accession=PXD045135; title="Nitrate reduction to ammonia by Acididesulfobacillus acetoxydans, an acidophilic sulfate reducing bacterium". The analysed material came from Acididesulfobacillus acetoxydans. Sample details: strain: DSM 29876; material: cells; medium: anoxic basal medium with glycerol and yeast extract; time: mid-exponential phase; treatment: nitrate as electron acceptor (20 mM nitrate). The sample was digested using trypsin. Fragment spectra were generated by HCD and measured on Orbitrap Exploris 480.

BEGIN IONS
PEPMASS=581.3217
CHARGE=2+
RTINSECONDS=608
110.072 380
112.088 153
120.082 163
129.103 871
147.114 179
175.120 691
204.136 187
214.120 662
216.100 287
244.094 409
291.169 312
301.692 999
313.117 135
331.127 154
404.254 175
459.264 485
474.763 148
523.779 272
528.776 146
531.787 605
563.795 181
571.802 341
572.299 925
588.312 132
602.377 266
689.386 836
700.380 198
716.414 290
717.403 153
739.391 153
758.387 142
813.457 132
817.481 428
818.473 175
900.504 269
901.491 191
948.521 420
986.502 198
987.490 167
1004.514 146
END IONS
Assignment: VNMKGEVLSGK
Estimated probability: 0.99
PTMs: none | Error: +5.6 ppm | Explained intensity: 38% | Cleavages seen: 8 of 10 | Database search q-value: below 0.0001 | Protein's organism: Acididesulfobacillus acetoxydans | Order not shown by the fragments: G5-V7
Peaks accounted for: 129.103 y1-H2O; 147.114 y1; 204.136 y2; 214.120 b2; 291.169 y3; 404.254 y4; 474.763 y9++; 531.787 y10++; 689.386 y7; 758.387 b7; 817.481 y8; 948.521 y9